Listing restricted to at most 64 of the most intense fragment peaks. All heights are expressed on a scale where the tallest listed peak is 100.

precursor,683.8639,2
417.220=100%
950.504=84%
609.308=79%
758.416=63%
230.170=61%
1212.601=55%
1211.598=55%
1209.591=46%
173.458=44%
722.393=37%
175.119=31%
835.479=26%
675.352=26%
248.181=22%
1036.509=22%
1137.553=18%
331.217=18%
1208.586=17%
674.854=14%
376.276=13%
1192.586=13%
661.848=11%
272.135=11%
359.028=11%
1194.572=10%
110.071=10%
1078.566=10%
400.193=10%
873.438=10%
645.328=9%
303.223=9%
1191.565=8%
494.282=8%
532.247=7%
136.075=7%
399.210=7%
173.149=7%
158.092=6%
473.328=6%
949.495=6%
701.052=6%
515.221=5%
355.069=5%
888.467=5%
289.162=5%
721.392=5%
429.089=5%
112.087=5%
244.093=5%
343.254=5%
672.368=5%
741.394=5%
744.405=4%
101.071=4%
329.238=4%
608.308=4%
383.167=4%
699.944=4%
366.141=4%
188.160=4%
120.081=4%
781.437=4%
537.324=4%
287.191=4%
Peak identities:
175.12,y1 +R
289.16,y2 +N
417.22,y3 +Q
532.25,y4 +D
645.33,y5 +L
758.42,y6 +I
873.44,y7 +D
1036.51,y8 +Y
331.22,b1 +[+229.1629]-T
494.28,b2 +Y
609.31,b3 +D
722.39,b4 +I
835.48,b5 +L
950.50,b6 +D
1078.57,b7 +Q
158.09,y1-NH3
272.14,y2-NH3
399.21,y3-H2O
400.19,y3-NH3
515.22,y4-NH3
741.39,y6-NH3
303.22,a1
674.85,prec-H2O 2+
675.35,prec-NH3 2+
244.09,DQ internal
101.07,Q immonium
112.09,R-NH3 immonium
136.08,Y immonium
230.17,cleaved tag
Proposed sequence: [+229.1629]-TYDILDQNR - almost certain
Mods: a TMT 6/10/11-plex tag on the N-terminus; Formula: C56[13C]4H96N15[15N]O20; Matched intensity: 61%; Backbone bonds with an ion: 8 of 8; Protein match: Glutathione S-transferase Mu 3 (GSTM3, P21266); Protein positions: 164-172; Species: Homo sapiens; Measured neutral mass: 1365.713 Da; Cleavage: one end was not made by the enzyme; Order not fixed by the main ion series: none

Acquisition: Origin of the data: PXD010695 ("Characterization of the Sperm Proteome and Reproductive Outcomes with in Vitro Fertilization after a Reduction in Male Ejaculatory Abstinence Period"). This sample is of Homo sapiens origin. Sample details: material: sperm from semen; clinical group: normal. Protein digestion was performed with trypsin. Instrument = Orbitrap Fusion; fragmentation = HCD.